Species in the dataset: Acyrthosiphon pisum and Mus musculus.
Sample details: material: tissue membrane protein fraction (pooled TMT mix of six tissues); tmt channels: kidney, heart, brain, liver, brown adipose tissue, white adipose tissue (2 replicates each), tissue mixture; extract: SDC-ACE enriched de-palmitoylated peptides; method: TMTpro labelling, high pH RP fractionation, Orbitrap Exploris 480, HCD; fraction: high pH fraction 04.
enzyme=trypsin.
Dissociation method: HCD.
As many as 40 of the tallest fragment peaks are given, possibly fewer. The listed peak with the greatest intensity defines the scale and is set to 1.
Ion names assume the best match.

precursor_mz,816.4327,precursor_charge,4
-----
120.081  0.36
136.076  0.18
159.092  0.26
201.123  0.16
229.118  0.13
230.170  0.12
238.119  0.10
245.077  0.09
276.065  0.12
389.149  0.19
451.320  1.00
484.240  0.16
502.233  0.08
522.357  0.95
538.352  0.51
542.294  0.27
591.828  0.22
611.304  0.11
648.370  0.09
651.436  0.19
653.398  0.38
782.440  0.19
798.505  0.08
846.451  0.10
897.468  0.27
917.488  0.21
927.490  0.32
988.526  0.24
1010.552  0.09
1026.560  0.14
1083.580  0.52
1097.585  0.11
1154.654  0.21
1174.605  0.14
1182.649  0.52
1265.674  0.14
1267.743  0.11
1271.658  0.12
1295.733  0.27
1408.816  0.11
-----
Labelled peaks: 201.123: int SL, 229.118: int EV, 245.077: int DE, 276.065: int C(cam)D, 389.149: int IC(cam)D, 451.320: y1, 484.240: int PASLD, 502.233: int IIC(cam)D, 522.357: y2, 542.294: b11(2+), 591.828: b12(2+), 648.370: b13(2+), 653.398: y3, 782.440: y4, 897.468: y5, 927.490: b9, 1010.552: y6, 1026.560: b10, 1083.580: b11, 1097.585: y7, 1154.654: a12, 1182.649: b12, 1265.674: y9, 1267.743: a13, 1295.733: b13, 1408.816: b14
Leading candidate: LGRPSLSSEVGVIIC(cam)DISNPASLDEMAK(tmtpro)
Probability correct: 0.99
Not ruled out: n/a
PTMs: carbamidomethylation on C15 and a TMTpro tag on K28; Formula: C133[13C]7H237N35[15N]2O47S2; Precursor mass error: +3.3 ppm; Protein match: Saccharopine dehydrogenase-like oxidoreductase (Sccpdh, Q8R127); Position in protein: 63-90